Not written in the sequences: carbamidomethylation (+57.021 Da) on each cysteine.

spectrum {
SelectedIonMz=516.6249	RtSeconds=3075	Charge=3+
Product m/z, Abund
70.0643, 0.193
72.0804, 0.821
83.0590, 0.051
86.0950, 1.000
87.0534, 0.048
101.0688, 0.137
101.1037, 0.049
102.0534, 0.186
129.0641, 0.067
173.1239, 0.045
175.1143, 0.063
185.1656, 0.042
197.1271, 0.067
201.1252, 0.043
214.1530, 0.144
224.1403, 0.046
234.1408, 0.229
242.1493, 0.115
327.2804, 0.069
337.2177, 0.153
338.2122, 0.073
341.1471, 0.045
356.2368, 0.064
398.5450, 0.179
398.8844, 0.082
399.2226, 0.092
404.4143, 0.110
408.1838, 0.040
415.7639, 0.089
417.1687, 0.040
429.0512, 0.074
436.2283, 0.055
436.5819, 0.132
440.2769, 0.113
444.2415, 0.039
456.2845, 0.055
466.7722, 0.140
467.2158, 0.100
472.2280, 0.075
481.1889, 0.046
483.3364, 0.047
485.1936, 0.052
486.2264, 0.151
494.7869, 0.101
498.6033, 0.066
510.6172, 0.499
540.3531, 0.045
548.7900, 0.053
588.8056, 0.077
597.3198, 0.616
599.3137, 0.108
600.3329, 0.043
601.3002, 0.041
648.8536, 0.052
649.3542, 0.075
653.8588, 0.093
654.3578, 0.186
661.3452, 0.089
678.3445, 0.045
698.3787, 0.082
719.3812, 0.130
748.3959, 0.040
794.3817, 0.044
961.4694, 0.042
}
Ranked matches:
* QLLPNGNIVLHDSK (confidence 0.99)
Modifications: none
Elemental formula: C68H114N20O21
Intensity explained: 61%
Bond coverage: 7 of 13
Precursor neutral mass: 1546.853 Da
Peptide ends: one end was not made by the enzyme
Residues whose order the peaks leave open: Q1-L2, N5-I8, H11-D12, S13-K14
Assigned peaks: {"234.14": "y2", "486.23": "y4", "599.31": "y5", "698.38": "y6", "548.79": "y10 2+", "597.32": "y11 2+", "398.55": "y11 3+", "653.86": "y12 2+", "242.15": "b2", "588.81": "y11-NH3 2+", "224.14": "b2-H2O", "337.22": "b3-H2O", "338.21": "b3-NH3", "719.38": "b7-H2O", "648.85": "b12-H2O 2+", "649.35": "b12-NH3 2+", "214.15": "a2", "510.62": "precursor-H2O 3+", "70.06": "P immonium", "72.08": "V immonium", "86.10": "L/I immonium"}

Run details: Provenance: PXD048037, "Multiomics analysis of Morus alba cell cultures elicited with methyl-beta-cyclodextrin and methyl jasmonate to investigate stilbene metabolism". The sample was taken from Morus alba. enzyme=trypsin. The fragmentation method was CID, and the measurements were made on 6550 iFunnel Q-TOF LC/MS.